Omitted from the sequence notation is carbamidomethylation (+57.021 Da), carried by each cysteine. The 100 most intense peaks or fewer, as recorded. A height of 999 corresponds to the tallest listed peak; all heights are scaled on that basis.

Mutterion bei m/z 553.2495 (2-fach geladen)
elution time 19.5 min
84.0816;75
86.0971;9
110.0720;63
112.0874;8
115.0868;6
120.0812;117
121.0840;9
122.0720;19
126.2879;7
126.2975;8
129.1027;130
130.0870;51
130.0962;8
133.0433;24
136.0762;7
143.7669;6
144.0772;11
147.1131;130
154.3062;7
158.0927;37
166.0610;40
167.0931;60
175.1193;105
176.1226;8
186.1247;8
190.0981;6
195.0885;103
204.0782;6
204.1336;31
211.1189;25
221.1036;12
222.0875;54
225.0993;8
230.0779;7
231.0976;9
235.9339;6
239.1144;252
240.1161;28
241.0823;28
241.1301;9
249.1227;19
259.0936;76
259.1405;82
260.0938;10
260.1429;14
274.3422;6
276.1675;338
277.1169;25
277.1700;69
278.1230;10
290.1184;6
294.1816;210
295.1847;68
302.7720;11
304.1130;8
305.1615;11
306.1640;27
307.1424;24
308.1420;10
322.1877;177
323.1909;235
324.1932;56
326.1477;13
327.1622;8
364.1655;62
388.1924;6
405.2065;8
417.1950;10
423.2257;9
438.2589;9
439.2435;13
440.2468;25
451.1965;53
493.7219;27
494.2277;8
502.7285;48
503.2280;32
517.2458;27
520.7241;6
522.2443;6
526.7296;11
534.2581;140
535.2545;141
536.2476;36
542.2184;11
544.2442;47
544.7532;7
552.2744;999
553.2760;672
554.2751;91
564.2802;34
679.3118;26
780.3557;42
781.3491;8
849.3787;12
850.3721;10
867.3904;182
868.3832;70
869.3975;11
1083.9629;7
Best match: THSTDLSCGK [99%]
Mods: only the fixed ones | Formula: C43H72N14O18S | Calculated monoisotopic mass: 1104.4870 Da | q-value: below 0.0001 | Measured neutral mass: 1104.484 Da | Stretches of unproven order: none
Fragment assignments:
  84.0816 K-NH3 immonium
  86.0971 L/I immonium
  110.0720 H immonium
  129.1027 y1-H2O
  130.0870 y1-NH3
  133.0433 C(cam) immonium
  147.1131 y1
  186.1247 y2-H2O
  204.1336 y2
  211.1189 a2
  221.1036 b2-H2O
  239.1144 b2
  240.1161 b2 isotope
  304.1130 STD internal
  326.1477 b3
  364.1655 y3
  451.1965 y4
  493.7219 y9-H2O^2
  494.2277 y9-H2O^2 isotope
  502.7285 y9^2
  503.2280 y9^2 isotope
  542.2184 b5
  544.2442 precursor-H2O^2
  564.2802 y5
  679.3118 y6
  780.3557 y7
  849.3787 y8-H2O
  867.3904 y8

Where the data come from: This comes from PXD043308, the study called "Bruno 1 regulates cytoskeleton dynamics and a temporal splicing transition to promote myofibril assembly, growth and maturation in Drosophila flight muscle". Organism: Drosophila melanogaster. Conditions of this sample: material: flight muscle. The digest was prepared with trypsin. Spectra from Q Exactive HF, fragmentation method HCD.